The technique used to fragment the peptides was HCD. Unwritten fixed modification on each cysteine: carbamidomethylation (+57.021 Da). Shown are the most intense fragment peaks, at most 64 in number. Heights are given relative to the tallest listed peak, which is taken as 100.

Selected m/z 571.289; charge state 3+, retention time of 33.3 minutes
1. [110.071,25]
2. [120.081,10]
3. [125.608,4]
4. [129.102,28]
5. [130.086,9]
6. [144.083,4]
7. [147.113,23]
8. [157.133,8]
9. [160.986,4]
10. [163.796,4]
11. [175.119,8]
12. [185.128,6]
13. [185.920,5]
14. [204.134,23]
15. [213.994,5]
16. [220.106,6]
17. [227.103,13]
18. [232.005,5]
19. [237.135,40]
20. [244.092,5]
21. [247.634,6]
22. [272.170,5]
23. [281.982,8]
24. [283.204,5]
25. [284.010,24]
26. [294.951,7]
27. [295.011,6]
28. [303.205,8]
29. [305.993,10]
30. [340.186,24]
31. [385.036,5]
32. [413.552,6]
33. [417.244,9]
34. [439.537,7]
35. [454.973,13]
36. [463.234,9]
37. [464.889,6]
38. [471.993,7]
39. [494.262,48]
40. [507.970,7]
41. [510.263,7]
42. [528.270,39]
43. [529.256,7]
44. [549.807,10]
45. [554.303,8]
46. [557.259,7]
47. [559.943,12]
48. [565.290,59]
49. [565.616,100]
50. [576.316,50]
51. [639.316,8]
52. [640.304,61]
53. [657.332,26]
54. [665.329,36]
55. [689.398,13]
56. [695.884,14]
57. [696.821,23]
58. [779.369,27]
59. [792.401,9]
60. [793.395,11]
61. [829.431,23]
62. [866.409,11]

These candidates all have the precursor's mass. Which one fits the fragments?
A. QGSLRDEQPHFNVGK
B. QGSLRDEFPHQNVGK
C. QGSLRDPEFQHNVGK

C.

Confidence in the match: near certain
Peak assignments: 110.071 -> Imm-H | 120.081 -> Imm-F | 129.102 -> y1-H2O | 130.086 -> y1-NH3 | 147.113 -> y1 | 204.134 -> y2 | 227.103 -> int. PE | 303.205 -> y3 | 417.244 -> y4 | 528.270 -> y9^2+ | 554.303 -> y5 | 565.290 -> precursor-H2O^3+ | 565.616 -> precursor-NH3^3+ | 639.316 -> b6-H2O | 640.304 -> b6-NH3 | 657.332 -> b6 | 665.329 -> y6-NH3 | 696.821 -> b12-NH3^2+ | 792.401 -> y14^2+ | 829.431 -> y7 | 866.409 -> b8-NH3